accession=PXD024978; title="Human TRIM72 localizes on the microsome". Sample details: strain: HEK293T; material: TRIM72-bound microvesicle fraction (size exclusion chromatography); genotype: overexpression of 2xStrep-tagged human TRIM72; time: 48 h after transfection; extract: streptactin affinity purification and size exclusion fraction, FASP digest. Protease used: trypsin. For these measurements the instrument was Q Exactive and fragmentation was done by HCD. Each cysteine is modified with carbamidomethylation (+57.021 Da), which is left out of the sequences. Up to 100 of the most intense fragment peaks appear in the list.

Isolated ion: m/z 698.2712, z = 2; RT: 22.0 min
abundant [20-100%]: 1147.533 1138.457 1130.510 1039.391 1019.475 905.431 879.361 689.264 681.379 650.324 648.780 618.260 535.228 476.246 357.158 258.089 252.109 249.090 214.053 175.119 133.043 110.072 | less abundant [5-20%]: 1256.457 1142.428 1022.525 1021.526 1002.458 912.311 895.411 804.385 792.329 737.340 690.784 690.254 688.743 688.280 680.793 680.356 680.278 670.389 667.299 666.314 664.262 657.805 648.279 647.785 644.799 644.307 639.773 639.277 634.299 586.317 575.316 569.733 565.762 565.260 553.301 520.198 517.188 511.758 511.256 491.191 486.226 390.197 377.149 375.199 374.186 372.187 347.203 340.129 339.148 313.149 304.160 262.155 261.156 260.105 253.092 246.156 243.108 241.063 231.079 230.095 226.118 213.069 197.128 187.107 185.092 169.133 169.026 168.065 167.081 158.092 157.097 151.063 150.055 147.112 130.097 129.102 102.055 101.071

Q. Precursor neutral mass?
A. The expression (m/z − 1.00728) × 2 evaluates to 1394.528 Da.

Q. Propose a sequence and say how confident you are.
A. CPVCSQECAER 90%

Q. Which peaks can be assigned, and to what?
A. 101.07 -> Q immonium, 102.06 -> E immonium, 133.04 -> a1, 158.09 -> y1-NH3, 175.12 -> y1, 230.10 -> a2, 258.09 -> b2, 304.16 -> y2, 339.15 -> b3-H2O, 357.16 -> b3, 375.20 -> y3, 517.19 -> b4, 520.20 -> y8++, 535.23 -> y4, 569.73 -> y9++, 618.26 -> y10++, 689.26 -> precursor-H2O++, 792.33 -> y6, 879.36 -> y7, 1039.39 -> y8, 1138.46 -> y9

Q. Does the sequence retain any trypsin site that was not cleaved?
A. No missed cleavages.

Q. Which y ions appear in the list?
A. y1, y2, y3, y4, y6, y7, y8, y9 and y10.

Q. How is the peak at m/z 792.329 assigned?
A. m/z 792.329 is identified as y6, representing the last 6 residues (QECAER), charge 1+.